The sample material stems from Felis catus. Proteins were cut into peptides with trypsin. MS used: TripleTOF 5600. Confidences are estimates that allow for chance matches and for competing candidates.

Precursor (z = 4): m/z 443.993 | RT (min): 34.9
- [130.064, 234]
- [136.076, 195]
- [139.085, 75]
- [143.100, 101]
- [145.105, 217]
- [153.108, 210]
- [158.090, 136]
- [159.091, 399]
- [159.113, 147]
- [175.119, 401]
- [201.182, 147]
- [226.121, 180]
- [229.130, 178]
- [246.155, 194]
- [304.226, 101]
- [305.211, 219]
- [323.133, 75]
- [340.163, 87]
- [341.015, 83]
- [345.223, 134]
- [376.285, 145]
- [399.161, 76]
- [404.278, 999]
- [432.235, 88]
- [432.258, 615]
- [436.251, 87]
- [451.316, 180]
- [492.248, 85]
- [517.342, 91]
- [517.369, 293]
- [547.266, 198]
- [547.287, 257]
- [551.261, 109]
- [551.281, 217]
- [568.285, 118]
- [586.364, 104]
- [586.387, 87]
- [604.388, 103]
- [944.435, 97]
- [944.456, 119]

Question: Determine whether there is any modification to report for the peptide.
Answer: Yes, it carries an iTRAQ 8-plex tag on the N-terminus.

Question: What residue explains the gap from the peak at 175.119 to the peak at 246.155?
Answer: They sit 71.036 apart, and that matches alanine (A) (residue mass 71.037).

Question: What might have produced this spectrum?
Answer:
- (itraq8)-VLSPQGGPWDSVAR (secure, 99%)

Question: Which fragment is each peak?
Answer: y_1 (175.119), y_2 (246.155), y_3 (345.223), y_4 (432.258), y_5 (547.287), y_9 (944.456), b_1 (404.278), b_2 (517.369), b_3 (604.388), y_1-NH3 (158.090), y_2-NH3 (229.130), b_3-H2O (586.387), a_1 (376.285), internal PQGG (340.163), imm. W (159.091), whole tag (305.211)

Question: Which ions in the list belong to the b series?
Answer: b1, b2 and b3.

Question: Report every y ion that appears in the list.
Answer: y1, y2, y3, y4, y5 and y9.

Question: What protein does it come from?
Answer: Ig-like domain-containing protein (AGER, A0ABI8A6S2), residues 152 to 165.

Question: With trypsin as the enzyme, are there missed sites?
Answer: Missed sites: 0.